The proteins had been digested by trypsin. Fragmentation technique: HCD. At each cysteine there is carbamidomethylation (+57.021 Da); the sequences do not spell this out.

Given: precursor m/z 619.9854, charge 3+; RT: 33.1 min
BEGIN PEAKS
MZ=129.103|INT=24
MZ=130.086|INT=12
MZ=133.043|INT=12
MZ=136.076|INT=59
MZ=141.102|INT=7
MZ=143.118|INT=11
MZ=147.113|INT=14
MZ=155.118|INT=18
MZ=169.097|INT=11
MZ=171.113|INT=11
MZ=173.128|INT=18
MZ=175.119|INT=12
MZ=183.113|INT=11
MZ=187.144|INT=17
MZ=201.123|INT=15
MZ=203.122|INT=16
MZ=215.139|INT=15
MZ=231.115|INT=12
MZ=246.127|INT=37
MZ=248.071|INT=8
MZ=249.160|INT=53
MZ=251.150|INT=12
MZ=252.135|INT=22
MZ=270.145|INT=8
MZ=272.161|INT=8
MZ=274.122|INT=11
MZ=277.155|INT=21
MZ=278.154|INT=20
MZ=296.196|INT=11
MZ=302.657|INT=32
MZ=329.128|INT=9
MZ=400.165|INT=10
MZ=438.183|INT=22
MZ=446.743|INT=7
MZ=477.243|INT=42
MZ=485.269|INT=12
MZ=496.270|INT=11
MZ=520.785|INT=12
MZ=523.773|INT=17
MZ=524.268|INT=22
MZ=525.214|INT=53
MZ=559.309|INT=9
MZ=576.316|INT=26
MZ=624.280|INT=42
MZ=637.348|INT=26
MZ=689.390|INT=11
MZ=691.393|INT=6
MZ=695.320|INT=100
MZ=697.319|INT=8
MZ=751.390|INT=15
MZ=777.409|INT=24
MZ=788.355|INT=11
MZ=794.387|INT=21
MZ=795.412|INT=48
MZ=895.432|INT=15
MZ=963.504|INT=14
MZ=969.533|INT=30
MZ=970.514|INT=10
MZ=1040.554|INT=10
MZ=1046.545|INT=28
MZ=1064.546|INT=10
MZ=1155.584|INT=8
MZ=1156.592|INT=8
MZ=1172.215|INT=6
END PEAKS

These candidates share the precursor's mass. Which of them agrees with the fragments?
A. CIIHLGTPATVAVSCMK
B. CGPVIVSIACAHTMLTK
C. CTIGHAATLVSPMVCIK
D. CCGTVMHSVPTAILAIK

Pick A, CIIHLGTPATVAVSCMK.

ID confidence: secure, 99%
Explained peaks: {"y1": 147.11, "y2": 278.15, "y3": 438.18, "y4": 525.21, "y5": 624.28, "y6": 695.32, "y7": 794.39, "y8": 895.43, "b2": 274.12, "b4": 524.27, "b5": 637.35, "b7": 795.41, "b8^2": 446.74, "b9": 963.50, "b10": 1064.55, "y1-18": 129.10, "y1-17": 130.09, "b7-18": 777.41, "b10-18": 1046.55, "b10-18^2": 523.77, "a1": 133.04, "a2": 246.13, "a4": 496.27, "int(PA-28)": 141.10, "int(LG-28)": 143.12, "int(PA)": 169.10, "int(LG)": 171.11, "int(TV-28)": 173.13, "int(TV-18)": 183.11, "int(TV)": 201.12, "int(SC)": 248.07, "int(IH)": 251.15, "int(TPA-18)": 252.14, "int(TPA)": 270.15, "int(LGT)": 272.16}